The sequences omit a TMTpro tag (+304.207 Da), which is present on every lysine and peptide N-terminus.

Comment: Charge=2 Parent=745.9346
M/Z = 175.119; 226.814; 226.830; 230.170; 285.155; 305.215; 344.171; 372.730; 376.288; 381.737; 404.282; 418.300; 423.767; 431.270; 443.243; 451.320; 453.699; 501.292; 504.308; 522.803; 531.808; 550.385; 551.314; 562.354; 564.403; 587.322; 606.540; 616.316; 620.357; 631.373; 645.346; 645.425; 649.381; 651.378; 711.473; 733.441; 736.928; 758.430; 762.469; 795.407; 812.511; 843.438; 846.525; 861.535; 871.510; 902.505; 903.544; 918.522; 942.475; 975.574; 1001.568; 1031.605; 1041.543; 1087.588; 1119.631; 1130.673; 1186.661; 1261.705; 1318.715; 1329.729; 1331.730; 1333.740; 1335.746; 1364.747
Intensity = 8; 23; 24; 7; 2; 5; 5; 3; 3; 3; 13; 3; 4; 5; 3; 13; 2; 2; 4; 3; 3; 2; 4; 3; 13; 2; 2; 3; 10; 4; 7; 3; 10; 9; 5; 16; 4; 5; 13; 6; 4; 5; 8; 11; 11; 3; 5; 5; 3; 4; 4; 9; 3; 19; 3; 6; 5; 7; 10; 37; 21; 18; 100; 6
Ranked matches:
* VSEIIGQVWR 99%
Elemental formula: C62[13C]7H112N16[15N]2O18
Monoisotopic mass: 1489.8578 Da
Error: -2.1 ppm
Backbone bonds with an ion: 8 of 9
Observed mass: 1489.855 Da
Peaks accounted for: 175.12 (y1); 645.35 (y5); 758.43 (y6); 871.51 (y7); 1087.59 (y9); 404.28 (b1); 620.36 (b3); 733.44 (b4); 846.53 (b5); 903.54 (b6); 1031.61 (b7); 1130.67 (b8); 344.17 (y2-NH3); 443.24 (y3-NH3); 376.29 (a1); 736.93 (precursor-H2O++); 285.16 (internal GQV); 305.22 (tag ion)

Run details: The protease here was trypsin. The spectra were recorded on Orbitrap Fusion Lumos.